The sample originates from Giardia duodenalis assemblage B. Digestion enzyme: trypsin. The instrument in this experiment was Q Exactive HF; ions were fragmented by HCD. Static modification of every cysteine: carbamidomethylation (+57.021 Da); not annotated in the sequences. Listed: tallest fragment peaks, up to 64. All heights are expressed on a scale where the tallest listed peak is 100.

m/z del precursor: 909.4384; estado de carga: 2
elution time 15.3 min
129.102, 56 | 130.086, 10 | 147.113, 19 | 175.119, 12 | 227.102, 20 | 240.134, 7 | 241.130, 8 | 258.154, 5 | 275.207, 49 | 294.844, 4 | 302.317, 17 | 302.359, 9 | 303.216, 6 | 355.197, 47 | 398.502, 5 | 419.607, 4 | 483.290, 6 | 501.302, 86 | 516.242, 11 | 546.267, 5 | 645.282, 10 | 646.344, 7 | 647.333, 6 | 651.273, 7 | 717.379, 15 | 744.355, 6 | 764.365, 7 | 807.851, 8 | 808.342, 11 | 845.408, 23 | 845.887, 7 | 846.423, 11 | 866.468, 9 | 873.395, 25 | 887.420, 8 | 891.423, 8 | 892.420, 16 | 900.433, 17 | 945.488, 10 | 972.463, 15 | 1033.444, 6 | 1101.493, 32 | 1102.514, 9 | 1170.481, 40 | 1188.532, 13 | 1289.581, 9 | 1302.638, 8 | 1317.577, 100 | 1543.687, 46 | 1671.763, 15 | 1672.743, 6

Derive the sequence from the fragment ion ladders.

At charge 2+, a precursor m/z of 909.4384 gives a neutral mass of 1816.862 Da.

y ladder as read from the C-terminus, with water plus a proton (19.018) as the base:
y1 147.113: +128.095 = K
y2 275.207: +128.094 = K
y4 501.302: +226.095 = a mass that would fit E + P
y6 717.379: +216.077 = a mass that would fit D + T, or E + S
y7 846.423: +129.044 = E
y8 945.488: +99.065 = V
y ion 1302.638: +357.150 = a gap, not read here
What is left from the last y ion to MH+: 515.23 = a gap, not read here

Reading the b ions from the N-terminus, with a proton (1.007) as the start:
b2 258.154: +257.147 = a mass that would fit E + K, or R + T
b4 516.242: +258.088 = perhaps E + E
b5 645.282: +129.040 = E
b6 744.355: +99.073 = V
b7 873.395: +129.040 = E
b8 972.463: +99.068 = V
b9 1101.493: +129.030 = E
b10 1188.532: +87.039 = S
b11 1317.577: +129.045 = E
b13 1543.687: +226.110 = a mass that would fit E + P
b14 1671.763: +128.076 = K
Subtracting water and the last b ion from MH+: 128.10 = K

Result: <257.147><258.088>EVEVESE<226.110>KK, incomplete where a mass is shown.

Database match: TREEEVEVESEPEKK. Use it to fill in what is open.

Gap 257.147 -> TR (257.149)
Gap 258.088 -> EE (258.085)
Gap 226.110 -> PE (226.095)
The whole peptide comes to 1816.869 Da, against 1816.862 measured.

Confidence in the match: 99%
Interpreted peaks:
129.10  y1-H2O
130.09  y1-NH3
147.11  y1
227.10  EP internal
241.13  b2-NH3
258.15  b2
275.21  y2
355.20  PEK internal
483.29  y4-H2O
501.30  y4
516.24  b4
645.28  b5
717.38  y6
744.36  b6
846.42  y7
873.40  b7
900.43  p-H2O^2
945.49  y8
972.46  b8
1101.49  b9
1188.53  b10
1289.58  a11
1302.64  y11
1317.58  b11
1543.69  b13
1671.76  b14